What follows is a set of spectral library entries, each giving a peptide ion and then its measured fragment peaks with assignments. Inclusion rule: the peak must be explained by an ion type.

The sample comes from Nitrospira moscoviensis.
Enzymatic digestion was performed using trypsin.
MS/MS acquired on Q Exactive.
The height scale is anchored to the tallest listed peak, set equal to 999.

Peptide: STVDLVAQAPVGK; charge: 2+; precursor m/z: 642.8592
- 129.102 (87) (y1-H2O)
- 147.112 (47) (y1)
- 161.091 (233) (a2)
- 169.096 (51) (AP internal)
- 169.133 (432) (PV-CO internal)
- 171.076 (174) (b2-H2O)
- 173.127 (51) (TV-CO internal)
- 185.164 (55) (LV-CO internal)
- 186.123 (63) (y2-H2O)
- 189.086 (407) (b2)
- 197.128 (245) (PV internal)
- 200.102 (66) (AQ internal)
- 201.122 (98) (TV internal)
- 204.133 (378) (y2)
- 213.159 (43) (LV internal)
- 215.102 (90) (VD internal)
- 229.117 (138) (DL internal)
- 254.149 (49) (PVG internal)
- 268.163 (48) (APV internal)
- 270.144 (230) (b3-H2O)
- 271.141 (81) (AQA internal)
- 299.171 (57) (VAQ internal)
- 303.202 (62) (y3)
- 316.149 (97) (TVD internal)
- 328.185 (224) (VDL internal)
- 382.243 (86) (y4-H2O)
- 385.169 (106) (b4-H2O)
- 400.254 (999) (y4)
- 403.180 (227) (b4)
- 471.292 (301) (y5)
- 488.269 (49) (a5)
- 498.250 (92) (b5-H2O)
- 516.262 (48) (b5)
- 582.321 (105) (y6-NH3)
- 599.348 (80) (y6)
- 670.385 (481) (y7)
- 769.454 (279) (y8)
- 882.537 (83) (y9)
- 997.561 (113) (y10)
Confidence: 99%

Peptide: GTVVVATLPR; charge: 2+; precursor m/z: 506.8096
- 72.081 (999) (Imm-V)
- 74.061 (84) (Imm-T)
- 86.097 (676) (Imm-L/I)
- 131.081 (36) (a2)
- 141.065 (68) (b2-H2O)
- 159.076 (50) (b2)
- 171.148 (160) (VV-CO internal)
- 175.119 (125) (y1)
- 199.143 (103) (VV internal)
- 201.122 (44) (TV internal)
- 240.133 (426) (b3-H2O)
- 255.144 (150) (y2-NH3)
- 258.143 (139) (b3)
- 272.170 (75) (y2)
- 329.217 (52) (a4)
- 339.201 (48) (b4-H2O)
- 357.211 (88) (b4)
- 385.251 (46) (y3)
- 486.303 (107) (y4)
- 557.339 (353) (y5)
- 656.406 (413) (y6)
- 755.472 (206) (y7)
Confidence: 99%